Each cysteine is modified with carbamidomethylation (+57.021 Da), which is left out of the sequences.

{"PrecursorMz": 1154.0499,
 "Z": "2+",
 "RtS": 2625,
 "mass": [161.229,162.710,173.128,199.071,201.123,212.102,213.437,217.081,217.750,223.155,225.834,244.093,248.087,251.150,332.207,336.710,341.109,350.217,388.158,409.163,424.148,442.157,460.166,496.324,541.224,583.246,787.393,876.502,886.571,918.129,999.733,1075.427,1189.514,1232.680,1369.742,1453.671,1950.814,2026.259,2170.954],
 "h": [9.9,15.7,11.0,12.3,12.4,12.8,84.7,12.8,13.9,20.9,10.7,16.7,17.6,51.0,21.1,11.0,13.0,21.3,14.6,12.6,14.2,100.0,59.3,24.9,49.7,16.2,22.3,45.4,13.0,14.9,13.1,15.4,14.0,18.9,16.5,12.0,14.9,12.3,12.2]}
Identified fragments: 496.324: y4, 876.502: y8, 1232.680: y11 +IQD, 1369.742: y12 +H, 460.166: b4, 1075.427: b9, 341.109: b3-H2O, 442.157: b4-H2O, 541.224: b5-H2O, 350.217: VHL internal, 388.158: SYH internal
Top hit: DDQTVESYHIQDGHSVHLVK
Assignment confidence: 90%
Modifications: none
Formula: C99H151N29O35
Error: -3.2 ppm
Intensity explained: 43%
Bonds covered: 5 of 19
Protein match: Ubiquitin domain-containing protein DSK2 (DSK2, P48510)
Measured neutral mass: 2306.085 Da
Order taken from the database: D1-T4, V5-Y8, I10-D12, G13-V16, H17-K20

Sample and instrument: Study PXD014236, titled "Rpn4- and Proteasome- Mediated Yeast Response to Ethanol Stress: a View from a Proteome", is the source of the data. Species sampled: Saccharomyces cerevisiae. Sample conditions: medium: YPD. Digestion of the proteins employed trypsin. Data were collected on Q Exactive HF.